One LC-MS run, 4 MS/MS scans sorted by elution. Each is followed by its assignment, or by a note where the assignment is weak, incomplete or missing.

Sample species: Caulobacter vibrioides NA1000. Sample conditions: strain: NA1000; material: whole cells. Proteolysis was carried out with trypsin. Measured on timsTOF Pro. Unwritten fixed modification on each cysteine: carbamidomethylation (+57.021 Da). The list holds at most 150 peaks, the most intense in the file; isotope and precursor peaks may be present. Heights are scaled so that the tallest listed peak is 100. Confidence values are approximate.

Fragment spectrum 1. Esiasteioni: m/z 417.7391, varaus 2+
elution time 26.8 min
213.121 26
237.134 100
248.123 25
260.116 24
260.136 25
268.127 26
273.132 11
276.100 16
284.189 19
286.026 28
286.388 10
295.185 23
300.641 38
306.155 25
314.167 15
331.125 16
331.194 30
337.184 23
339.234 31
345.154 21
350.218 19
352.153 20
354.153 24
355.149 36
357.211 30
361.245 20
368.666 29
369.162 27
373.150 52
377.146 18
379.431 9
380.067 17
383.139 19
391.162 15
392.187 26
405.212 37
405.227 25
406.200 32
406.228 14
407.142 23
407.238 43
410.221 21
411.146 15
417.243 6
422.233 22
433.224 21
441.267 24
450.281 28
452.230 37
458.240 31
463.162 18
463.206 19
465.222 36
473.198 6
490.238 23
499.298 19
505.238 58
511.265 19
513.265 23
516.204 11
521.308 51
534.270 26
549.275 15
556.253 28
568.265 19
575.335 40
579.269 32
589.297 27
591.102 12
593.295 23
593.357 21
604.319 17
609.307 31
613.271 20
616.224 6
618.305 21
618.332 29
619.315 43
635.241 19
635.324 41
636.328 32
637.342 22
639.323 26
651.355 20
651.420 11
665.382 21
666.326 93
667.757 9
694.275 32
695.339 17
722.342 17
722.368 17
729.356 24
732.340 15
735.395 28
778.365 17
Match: VVDVQFK
ID confidence: 0.75
Alternatives: n/a
Fragment annotation: b3 = 314.167 | y3-NH3 = 405.212 | y3 = 422.233 | y4 = 521.308 | y5-H2O = 618.332 | y5-NH3 = 619.315 | y6 = 735.395

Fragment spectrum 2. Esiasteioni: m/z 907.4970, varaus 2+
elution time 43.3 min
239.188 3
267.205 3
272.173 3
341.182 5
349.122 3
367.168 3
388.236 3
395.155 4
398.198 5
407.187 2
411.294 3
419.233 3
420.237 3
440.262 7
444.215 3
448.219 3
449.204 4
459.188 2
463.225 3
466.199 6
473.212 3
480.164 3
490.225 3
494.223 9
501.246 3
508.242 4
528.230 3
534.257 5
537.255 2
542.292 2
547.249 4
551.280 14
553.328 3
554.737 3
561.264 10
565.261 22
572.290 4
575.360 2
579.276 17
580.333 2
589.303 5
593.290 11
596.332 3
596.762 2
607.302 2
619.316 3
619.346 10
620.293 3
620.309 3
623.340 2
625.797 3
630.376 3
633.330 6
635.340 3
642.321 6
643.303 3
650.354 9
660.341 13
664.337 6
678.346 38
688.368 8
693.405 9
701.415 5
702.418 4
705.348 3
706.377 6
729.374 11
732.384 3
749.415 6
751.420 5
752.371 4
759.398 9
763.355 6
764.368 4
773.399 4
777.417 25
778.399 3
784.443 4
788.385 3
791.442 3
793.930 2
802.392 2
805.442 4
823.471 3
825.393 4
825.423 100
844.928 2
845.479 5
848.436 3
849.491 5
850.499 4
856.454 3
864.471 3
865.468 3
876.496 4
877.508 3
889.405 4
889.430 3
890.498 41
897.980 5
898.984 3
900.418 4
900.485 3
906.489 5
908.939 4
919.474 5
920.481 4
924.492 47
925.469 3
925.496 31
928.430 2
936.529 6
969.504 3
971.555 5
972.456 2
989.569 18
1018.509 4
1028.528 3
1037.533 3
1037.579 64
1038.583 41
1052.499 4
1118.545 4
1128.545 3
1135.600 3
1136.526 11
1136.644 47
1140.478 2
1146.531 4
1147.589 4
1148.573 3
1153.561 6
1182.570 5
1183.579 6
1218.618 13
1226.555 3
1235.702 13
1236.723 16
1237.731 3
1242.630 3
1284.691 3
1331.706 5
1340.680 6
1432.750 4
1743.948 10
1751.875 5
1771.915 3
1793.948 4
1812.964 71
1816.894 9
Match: LASSGYVVLVPNLYYR
ID confidence: 0.90
Alternatives: n/a
Fragment annotation: b4-H2O = 341.182 | int SSGY = 395.155 | int VVLV = 411.294 | y3 = 501.246 | a6 = 551.280 | b6-H2O = 561.264 | b6 = 579.276 | a7 = 650.354 | b7-H2O = 660.341 | b7 = 678.346 | a8 = 749.415 | b8-H2O = 759.398 | b8 = 777.417 | y6 = 825.423 | b9 = 890.498 | y7 = 924.492 | y7 13C = 925.496 | b10-H2O = 971.555 | b10 = 989.569 | y8 = 1037.579 | y8 13C = 1038.583 | y9 = 1136.644 | y10 = 1235.702

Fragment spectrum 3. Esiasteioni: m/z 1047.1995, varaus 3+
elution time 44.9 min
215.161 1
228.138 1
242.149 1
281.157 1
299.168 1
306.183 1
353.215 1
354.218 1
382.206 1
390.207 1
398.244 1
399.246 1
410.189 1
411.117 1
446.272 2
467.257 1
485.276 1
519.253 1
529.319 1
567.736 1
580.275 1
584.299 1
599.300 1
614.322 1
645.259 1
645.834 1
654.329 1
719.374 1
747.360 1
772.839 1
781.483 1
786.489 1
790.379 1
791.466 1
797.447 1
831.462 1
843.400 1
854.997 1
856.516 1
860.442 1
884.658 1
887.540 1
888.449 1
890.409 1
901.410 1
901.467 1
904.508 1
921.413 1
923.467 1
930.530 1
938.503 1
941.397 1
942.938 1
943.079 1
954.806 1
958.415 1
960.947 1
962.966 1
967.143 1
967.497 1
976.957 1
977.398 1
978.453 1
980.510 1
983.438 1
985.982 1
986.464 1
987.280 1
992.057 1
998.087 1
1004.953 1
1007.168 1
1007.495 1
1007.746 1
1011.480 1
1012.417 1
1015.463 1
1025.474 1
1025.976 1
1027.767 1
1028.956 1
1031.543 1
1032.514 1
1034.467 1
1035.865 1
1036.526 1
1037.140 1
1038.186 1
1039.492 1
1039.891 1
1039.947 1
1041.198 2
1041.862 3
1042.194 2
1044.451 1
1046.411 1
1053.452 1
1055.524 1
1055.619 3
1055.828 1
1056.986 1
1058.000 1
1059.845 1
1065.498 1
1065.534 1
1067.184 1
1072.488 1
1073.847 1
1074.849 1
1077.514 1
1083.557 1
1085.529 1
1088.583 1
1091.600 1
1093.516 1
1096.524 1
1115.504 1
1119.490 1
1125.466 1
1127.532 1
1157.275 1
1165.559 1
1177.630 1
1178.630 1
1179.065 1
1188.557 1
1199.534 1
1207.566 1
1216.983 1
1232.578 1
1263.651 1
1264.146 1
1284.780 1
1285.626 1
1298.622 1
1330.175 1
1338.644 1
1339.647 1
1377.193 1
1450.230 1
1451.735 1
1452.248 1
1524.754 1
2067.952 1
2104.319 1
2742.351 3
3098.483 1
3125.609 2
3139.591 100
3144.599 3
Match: QLGVSEGDGDAESADKQLGLNPATGLAVWLK
ID confidence: 0.60
Alternatives: n/a
Fragment annotation: b2 = 242.149 | b3-H2O = 281.157 | b3 = 299.168 | b4 = 398.244 | y3 = 446.272 | b5-H2O = 467.257 | b5 = 485.276 | b6 = 614.322 | y7 = 786.489 | b9 = 843.400 | y16²⁺ = 854.997 | y8 = 887.540 | b10-NH3 = 941.397 | b10 = 958.415 | b20-H2O²⁺ = 976.957 | b20²⁺ = 985.982 | b11-NH3 = 1012.417 | b21-NH3²⁺ = 1034.467 | prec-H2O³⁺ = 1041.198 | y10 = 1055.619 | y21²⁺ = 1091.600 | y23²⁺ = 1177.630 | y25²⁺ = 1263.651 | y25²⁺ 13C = 1264.146 | b28-H2O²⁺ = 1338.644 | b21-NH3 = 2067.952 | y27 = 2742.351 | prec = 3139.591

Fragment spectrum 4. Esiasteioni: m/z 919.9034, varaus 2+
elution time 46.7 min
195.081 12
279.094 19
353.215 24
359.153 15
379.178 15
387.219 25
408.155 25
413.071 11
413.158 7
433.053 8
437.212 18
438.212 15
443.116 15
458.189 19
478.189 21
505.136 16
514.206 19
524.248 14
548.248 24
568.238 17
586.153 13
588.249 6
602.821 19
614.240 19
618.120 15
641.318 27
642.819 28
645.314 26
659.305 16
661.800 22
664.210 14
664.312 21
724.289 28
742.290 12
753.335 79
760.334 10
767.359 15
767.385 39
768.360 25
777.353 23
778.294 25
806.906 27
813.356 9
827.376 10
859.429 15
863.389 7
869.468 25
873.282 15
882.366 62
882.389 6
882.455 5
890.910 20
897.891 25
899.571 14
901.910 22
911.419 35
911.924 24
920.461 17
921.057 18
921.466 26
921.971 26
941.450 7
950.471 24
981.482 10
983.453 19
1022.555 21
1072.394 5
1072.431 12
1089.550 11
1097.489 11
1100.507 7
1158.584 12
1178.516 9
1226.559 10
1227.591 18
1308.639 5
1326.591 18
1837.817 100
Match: YDSFTGAACVNYDTVR
ID confidence: 0.90
Alternatives: n/a
Fragment annotation: b2 = 279.094 | b5 = 614.240 | b7-H2O = 724.289 | b7 = 742.290 | y6 = 767.359 | b10 = 1072.431 | y9 = 1097.489 | y12 = 1326.591